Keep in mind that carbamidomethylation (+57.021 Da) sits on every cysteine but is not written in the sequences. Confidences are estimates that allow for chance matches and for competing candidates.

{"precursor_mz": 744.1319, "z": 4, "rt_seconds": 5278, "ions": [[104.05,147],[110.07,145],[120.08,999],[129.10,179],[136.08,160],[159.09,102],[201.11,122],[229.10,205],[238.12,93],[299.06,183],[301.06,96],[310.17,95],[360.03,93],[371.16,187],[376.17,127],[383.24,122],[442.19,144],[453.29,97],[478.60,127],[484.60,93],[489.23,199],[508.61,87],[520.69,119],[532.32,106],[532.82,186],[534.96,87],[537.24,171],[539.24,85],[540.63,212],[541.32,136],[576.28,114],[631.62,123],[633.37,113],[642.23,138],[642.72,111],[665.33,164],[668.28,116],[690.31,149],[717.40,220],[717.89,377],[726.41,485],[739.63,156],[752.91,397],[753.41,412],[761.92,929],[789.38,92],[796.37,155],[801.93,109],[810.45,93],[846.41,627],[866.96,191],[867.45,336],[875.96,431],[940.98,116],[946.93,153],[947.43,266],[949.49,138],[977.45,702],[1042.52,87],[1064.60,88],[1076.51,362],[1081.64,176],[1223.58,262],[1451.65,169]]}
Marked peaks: 104.05 (Imm-M), 110.07 (Imm-H), 120.08 (Imm-F), 136.08 (Imm-Y), 201.11 (int. PM-28), 229.10 (int. PM), 310.17 (y2), 371.16 (int. PSAD), 376.17 (int. PMF), 442.19 (int. PSADA), 453.29 (b9-18^2), 484.60 (b15^3), 489.23 (y8^2), 532.32 (b11-18^2), 532.82 (b11-17^2), 539.24 (int. PSADAP), 540.63 (b17^3), 541.32 (b11^2), 576.28 (y4), 631.62 (y17^3), 633.37 (b13^2), 690.31 (y5), 717.40 (b15-18^2), 717.89 (b15-17^2), 726.41 (b15^2), 739.63 (p-18^4), 752.91 (b16-18^2), 753.41 (b16-17^2), 761.92 (b16^2), 789.38 (y6), 801.93 (b17-17^2), 810.45 (b17^2), 846.41 (y7), 866.96 (b18-18^2), 867.45 (b18-17^2), 875.96 (b18^2), 940.98 (b19-17^2), 946.93 (y17^2), 947.43 (y17^2 isotope), 949.49 (b19^2), 977.45 (y8), 1076.51 (y9), 1081.64 (b11), 1223.58 (y10)
Peptide call: QGGAKRVIISAPSADAPMFVMGVNHEKY, probability 0.90
Chemical formula: C131H209N37O38S2 | Mass error: -0.5 ppm | Bond coverage: 13 of 27 | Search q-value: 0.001 | From protein: Glyceraldehyde-3-phosphate dehydrogenase (GAPDH, P04406) | Species: Homo sapiens | Neutral mass: 2972.498 Da

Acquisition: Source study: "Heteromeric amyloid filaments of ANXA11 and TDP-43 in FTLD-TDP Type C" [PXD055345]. Sample source (organism): Homo sapiens. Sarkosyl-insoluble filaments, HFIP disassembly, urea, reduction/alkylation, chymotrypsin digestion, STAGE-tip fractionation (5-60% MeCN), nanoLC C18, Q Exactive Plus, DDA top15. The sample: material: prefrontal cortex, sarkosyl-insoluble filament extract; clinical group: FTLD-TDP type C; extract: sarkosyl-insoluble, chymotrypsin digest; fraction: 5. The proteins were cleaved with chymotrypsin. Fragmentation by HCD; spectra measured on Q Exactive Plus.